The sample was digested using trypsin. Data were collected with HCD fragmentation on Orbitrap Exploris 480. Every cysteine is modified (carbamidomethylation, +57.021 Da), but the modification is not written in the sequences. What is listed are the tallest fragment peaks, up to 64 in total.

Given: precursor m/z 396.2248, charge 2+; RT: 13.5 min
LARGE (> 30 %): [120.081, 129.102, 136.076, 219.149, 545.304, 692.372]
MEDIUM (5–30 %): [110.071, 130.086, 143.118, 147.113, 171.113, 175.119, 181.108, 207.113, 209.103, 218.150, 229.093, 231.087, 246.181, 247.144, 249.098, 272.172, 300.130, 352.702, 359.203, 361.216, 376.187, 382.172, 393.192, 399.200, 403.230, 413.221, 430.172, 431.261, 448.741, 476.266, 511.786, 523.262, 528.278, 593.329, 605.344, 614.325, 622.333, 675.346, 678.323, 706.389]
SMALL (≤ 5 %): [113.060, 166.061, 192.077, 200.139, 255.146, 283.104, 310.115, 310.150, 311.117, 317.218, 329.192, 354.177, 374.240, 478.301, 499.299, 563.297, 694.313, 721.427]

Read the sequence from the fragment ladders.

A neutral mass of 790.435 Da follows from the precursor at m/z 396.2248 with charge 2+.

Reading from the C-terminal end, the y series starts at water plus a proton (19.018):
y1 147.113: +128.095 = K
y2 246.181: +99.068 = V
y3 317.218: +71.037 = A
y4 374.240: +57.022 = G
y5 431.261: +57.021 = G
y6 545.304: +114.043 = N
y7 692.372: +147.068 = F
MH+ exceeds the last y ion by 99.07, corresponding to V

The matched sequence, VFNGGAVK, has a theoretical mass of 790.434 Da.

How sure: 0.99
Labelled peaks: 147.11: y1, 246.18: y2, 317.22: y3, 374.24: y4, 431.26: y5, 545.30: y6, 692.37: y7, 247.14: b2, 129.10: y1-H2O, 130.09: y1-NH3, 528.28: y6-NH3, 675.35: y7-NH3, 219.15: a2, 143.12: AV-CO internal, 171.11: AV internal, 229.09: NGG internal, 300.13: NGGA internal, 120.08: immonium F